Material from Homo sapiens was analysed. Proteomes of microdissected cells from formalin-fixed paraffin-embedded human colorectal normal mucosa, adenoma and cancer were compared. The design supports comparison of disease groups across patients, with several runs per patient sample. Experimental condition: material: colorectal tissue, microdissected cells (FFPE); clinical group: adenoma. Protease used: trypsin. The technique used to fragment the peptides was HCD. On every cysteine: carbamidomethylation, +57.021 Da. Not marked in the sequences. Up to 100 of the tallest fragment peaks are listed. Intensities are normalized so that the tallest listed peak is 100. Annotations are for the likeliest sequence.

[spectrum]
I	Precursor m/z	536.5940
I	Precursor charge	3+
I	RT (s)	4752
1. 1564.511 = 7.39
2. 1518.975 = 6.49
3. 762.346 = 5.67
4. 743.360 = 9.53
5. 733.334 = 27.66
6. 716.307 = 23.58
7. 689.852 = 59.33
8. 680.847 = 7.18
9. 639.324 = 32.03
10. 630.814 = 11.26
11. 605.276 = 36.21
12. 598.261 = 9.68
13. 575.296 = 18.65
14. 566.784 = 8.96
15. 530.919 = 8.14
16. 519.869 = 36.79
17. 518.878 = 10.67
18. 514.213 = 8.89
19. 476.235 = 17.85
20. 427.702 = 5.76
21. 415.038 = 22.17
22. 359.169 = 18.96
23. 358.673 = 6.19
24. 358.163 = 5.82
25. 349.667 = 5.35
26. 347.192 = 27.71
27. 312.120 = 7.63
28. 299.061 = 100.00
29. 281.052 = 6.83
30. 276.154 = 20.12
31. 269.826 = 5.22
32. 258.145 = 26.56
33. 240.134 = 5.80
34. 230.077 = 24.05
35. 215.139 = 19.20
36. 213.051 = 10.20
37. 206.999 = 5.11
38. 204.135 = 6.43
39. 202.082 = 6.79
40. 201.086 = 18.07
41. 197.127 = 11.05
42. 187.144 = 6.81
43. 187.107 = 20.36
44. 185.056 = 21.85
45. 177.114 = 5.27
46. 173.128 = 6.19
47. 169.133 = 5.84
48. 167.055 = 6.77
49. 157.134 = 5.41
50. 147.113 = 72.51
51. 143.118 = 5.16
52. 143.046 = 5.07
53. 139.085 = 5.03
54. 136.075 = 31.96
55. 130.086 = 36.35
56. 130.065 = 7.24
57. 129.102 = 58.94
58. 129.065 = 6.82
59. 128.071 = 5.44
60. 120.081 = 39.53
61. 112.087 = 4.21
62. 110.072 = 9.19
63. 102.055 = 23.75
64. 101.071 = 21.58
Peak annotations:
immonium Q	101.071
immonium E	102.055
immonium R-NH3	112.087
immonium F	120.081
y(1)-H2O	129.102
y(1)-NH3	130.086
y(1)	147.113
int. EA	201.086
a(2)	202.082
b(2)-NH3	213.051
b(2)	230.077
y(2)-H2O	258.145
y(2)	276.154
y(3)	347.192
y(6)-H2O²⁺	358.163
y(4)	476.235
prec-NH3³⁺	530.919
y(9)-NH3²⁺	566.784
y(9)²⁺	575.296
b(5)-NH3	598.261
y(5)	605.276
y(10)-NH3²⁺	630.814
y(10)²⁺	639.324
y(11)-H2O²⁺	680.847
y(11)²⁺	689.852
y(6)-NH3	716.307
y(6)	733.334
b(6)	762.346
Best hit: DNTQRFLQEEAEK
Conf.: confident, 99%
Mods: none | Elemental formula: C67H106N20O26 | Calculated mass: 1606.7587 Da | Precursor mass error: +0.9 ppm | Intensity explained: 59% | Bond coverage: 10 of 12 | Taxon: Homo sapiens | Precursor neutral mass: 1606.760 Da